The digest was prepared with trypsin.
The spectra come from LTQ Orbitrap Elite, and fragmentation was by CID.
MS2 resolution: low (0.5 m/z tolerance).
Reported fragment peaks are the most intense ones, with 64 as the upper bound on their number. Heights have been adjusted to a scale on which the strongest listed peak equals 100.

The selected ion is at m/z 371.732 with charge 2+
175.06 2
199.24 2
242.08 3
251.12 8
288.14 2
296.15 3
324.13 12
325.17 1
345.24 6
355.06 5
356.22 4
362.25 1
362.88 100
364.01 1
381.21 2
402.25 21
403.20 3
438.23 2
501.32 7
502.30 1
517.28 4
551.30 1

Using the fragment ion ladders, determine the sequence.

The precursor sits at m/z 371.732 with charge 2+, so the neutral mass is 741.449 Da.

Reading from the C-terminal end, the y series starts at water plus a proton (19.018):
y1 175.06: +156.04 = R
y2 288.14: +113.08 = L/I
y3 345.24: +57.10 = G
y4 402.25: +57.01 = G
y5 501.32: +99.07 = V
Subtract the last y ion from the whole peptide (MH+): 241.14 = a gap that could be K/Q + L/I

Reading, N- to C-terminus: [241.14 Da]VGGLR (unresolved stretches are given as masses). L is written for L/I.

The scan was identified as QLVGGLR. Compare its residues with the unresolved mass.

- QL: calculated 241.143, observed 241.14
Peptide mass: 741.450 Da (calculated).

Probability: 99%
Matched peaks:
175.06  y1
242.08  b2
251.12  y5++
288.14  y2
324.13  b3-NH3
345.24  y3
362.88  prec-H2O++
381.21  b4-NH3
402.25  y4
403.20  y4 M+1
501.32  y5
502.30  y5 M+1